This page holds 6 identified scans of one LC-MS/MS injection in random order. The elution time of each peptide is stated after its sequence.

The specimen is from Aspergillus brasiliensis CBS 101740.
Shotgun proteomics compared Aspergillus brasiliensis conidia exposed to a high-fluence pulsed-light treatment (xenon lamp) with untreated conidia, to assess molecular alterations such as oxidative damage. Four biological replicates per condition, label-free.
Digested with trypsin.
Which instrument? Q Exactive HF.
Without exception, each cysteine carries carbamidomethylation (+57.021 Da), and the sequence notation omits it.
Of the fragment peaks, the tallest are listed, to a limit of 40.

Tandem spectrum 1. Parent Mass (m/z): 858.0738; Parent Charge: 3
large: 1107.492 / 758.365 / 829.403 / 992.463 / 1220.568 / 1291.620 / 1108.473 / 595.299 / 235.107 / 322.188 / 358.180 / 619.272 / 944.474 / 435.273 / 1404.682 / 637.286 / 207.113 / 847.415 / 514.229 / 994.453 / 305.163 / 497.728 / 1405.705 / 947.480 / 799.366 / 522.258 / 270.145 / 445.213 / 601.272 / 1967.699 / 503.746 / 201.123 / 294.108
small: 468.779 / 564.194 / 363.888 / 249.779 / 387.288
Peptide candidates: {"FSSDLSPLM[+15.9949]SSLALDYAYCIFR": "99%"}
Matched peaks: y8 (1107.49), y5 (758.37), y6 (829.40), y7 (992.46), y9 (1220.57), y10 (1291.62), y4 (595.30), b2 (235.11), y2 (322.19), internal PLM[+15.9949] (358.18), b6-H2O (619.27), y3 (435.27), y11 (1404.68), b6 (637.29), a2 (207.11), b8 (847.42), b9 (994.45), y2-NH3 (305.16), internal SPLM[+15.9949] (445.21), internal LS (201.12)
Elution time: 87.1 minutes

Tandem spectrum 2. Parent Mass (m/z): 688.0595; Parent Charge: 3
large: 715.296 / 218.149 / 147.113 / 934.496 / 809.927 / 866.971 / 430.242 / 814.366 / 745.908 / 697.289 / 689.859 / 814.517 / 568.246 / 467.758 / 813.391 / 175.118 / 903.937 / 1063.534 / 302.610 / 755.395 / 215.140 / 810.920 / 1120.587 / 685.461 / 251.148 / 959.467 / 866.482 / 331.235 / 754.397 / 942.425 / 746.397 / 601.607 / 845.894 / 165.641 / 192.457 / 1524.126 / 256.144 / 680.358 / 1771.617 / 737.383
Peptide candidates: {"HIREVLGEEGKEIQIIAK": "99%"}
Matched peaks: y2 (218.15), y1 (147.11), b8 (934.50), b14(2+) (809.93), b13(2+) (745.91), y7 (814.52), b8(2+) (467.76), b9 (1063.53), b10 (1120.59), y6 (685.46), b2 (251.15), b15(2+) (866.48), y3 (331.24), b12-H2O(2+) (680.36), b13-NH3(2+) (737.38)
Elution time: 39.6 minutes

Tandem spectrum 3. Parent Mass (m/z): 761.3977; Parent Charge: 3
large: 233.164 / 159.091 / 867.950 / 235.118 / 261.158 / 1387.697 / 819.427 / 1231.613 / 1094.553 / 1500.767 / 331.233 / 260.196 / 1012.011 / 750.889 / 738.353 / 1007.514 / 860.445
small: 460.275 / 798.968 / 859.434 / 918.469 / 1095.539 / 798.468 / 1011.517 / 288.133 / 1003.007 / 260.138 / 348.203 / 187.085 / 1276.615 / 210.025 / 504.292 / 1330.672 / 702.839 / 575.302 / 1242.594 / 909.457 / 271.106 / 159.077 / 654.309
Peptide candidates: {"FIWTPHLGVHSFVWDEALK": "99%"}
Matched peaks: a2 (233.16), immonium W (159.09), y15(2+) (867.95), internal PH (235.12), b2 (261.16), y12 (1387.70), y14(2+) (819.43), y10 (1231.61), y9 (1094.55), y13 (1500.77), y3 (331.23), y2 (260.20), b17(2+) (1012.01), y13(2+) (750.89), y8 (1007.51), y7 (860.45), y4 (460.28), y15-NH3(2+) (859.43), y16(2+) (918.47), y17(2+) (1011.52), internal WT (288.13), b17-H2O(2+) (1003.01), internal WT-CO (260.14), internal PHL (348.20), internal PHLGV (504.29), y11 (1330.67), y5 (575.30), y16-H2O(2+) (909.46)
Elution time: 75.8 minutes

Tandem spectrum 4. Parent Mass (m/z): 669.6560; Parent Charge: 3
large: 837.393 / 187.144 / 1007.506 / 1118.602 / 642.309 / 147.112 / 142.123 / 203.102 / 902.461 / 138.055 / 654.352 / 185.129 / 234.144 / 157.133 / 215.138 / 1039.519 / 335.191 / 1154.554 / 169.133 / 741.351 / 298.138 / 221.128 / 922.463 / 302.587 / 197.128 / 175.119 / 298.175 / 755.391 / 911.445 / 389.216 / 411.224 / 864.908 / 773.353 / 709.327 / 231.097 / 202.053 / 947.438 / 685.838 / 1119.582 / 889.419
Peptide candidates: {"LTTEQTM[+15.9949]FHFISGYTSK": "99%"}
Matched peaks: a2 (187.14), y6 (642.31), y1 (147.11), internal TT (203.10), y8 (902.46), y2 (234.14), b2 (215.14), y9 (1039.52), y3 (335.19), b2-H2O (197.13), b3-H2O (298.18), y7 (755.39), y13-NH3(2+) (773.35), y12-NH3(2+) (709.33), internal TE (231.10), y16(2+) (947.44)
Elution time: 48.9 minutes

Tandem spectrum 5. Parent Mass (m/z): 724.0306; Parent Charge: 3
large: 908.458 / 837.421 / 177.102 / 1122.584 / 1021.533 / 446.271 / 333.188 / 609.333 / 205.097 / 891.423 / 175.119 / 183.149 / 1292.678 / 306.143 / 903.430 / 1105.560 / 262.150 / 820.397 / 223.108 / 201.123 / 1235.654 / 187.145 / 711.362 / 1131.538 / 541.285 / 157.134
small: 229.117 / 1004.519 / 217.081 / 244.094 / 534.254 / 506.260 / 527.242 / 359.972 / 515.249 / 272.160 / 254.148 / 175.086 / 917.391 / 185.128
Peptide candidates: {"GFTDLASDAGLTLANNYLASR": "99%"}
Matched peaks: y8 (908.46), y7 (837.42), a2 (177.10), y10 (1122.58), y9 (1021.53), y4 (446.27), y3 (333.19), y5 (609.33), b2 (205.10), y8-NH3 (891.42), y1 (175.12), y12 (1292.68), b3 (306.14), y10-NH3 (1105.56), y2 (262.15), y7-NH3 (820.40), internal DL-CO (201.12), y11 (1235.65), b12-H2O (1131.54), internal LA-CO (157.13), internal DL (229.12), y9-NH3 (1004.52), internal TD (217.08), internal DAG (244.09), b5 (534.25), a5 (506.26), internal LAS (272.16), internal LAS-H2O (254.15), b10-H2O (917.39), internal LA (185.13)
Elution time: 83.7 minutes

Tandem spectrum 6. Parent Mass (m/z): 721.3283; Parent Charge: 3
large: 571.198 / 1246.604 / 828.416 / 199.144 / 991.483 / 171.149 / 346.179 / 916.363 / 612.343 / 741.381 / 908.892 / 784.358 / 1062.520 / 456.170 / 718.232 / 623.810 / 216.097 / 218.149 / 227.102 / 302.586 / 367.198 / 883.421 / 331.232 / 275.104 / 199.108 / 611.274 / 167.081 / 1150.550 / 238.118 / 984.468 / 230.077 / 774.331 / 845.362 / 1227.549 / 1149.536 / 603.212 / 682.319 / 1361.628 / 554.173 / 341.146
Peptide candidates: {"VVM[+15.9949]PENDDPSAYSESGHIAK": "99%"}
Matched peaks: internal PENDD (571.20), y12 (1246.60), y8 (828.42), b2 (199.14), y9 (991.48), a2 (171.15), b3 (346.18), b8 (916.36), y6 (612.34), y7 (741.38), y17(2+) (908.89), y10 (1062.52), internal PEND (456.17), y12(2+) (623.81), y2 (218.15), internal PE (227.10), y3 (331.23), internal PE-CO (199.11), y11 13C (1150.55), internal ND (230.08), y11 (1149.54), y13 (1361.63), internal PEN (341.15)
Elution time: 27.4 minutes